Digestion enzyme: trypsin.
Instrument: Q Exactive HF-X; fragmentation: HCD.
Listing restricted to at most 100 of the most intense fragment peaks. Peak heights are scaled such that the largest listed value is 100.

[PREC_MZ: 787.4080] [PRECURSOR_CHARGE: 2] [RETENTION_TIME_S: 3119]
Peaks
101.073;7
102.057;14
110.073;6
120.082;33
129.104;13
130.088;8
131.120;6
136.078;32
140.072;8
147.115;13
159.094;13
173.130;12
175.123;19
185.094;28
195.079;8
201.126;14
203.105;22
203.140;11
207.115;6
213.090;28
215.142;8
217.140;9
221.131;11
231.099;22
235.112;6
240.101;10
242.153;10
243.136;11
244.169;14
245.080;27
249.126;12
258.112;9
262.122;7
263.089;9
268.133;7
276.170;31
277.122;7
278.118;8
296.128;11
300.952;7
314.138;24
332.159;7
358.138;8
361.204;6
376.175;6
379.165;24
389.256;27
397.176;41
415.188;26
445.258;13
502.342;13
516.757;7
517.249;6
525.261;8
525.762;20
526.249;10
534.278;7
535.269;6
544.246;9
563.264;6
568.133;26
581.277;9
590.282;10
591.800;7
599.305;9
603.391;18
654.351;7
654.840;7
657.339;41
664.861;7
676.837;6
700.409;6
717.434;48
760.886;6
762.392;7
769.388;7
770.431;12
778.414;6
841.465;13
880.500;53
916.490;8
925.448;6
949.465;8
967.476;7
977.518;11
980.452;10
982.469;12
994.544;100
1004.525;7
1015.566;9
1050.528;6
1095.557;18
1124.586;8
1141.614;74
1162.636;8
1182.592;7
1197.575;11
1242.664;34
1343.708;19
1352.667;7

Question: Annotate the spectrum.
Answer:
- a1, 102.057
- imm(F), 120.082
- imm(Y), 136.078
- y1, 175.123
- a2, 203.105
- b2-H2O, 213.090
- int. TL, 215.142
- int. TF-CO, 221.131
- b2, 231.099
- int. TF, 249.126
- int. FN, 262.122
- y2, 276.170
- int. NY, 278.118
- b3-H2O, 314.138
- int. YNT, 379.165
- y3, 389.256
- b4-H2O, 415.188
- y4, 502.342
- y5, 603.391
- y6-NH3, 700.409
- y6, 717.434
- y7, 880.500
- y8-NH3, 977.518
- y8, 994.544
- y9-NH3, 1124.586
- y9, 1141.614
- y10, 1242.664
- y11, 1343.708

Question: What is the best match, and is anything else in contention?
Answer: ETTTFNYNTLLTR [99%]

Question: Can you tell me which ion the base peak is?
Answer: The signal at m/z 994.544 is annotated y8: the last 8 residues (NYNTLLTR), charge 1+.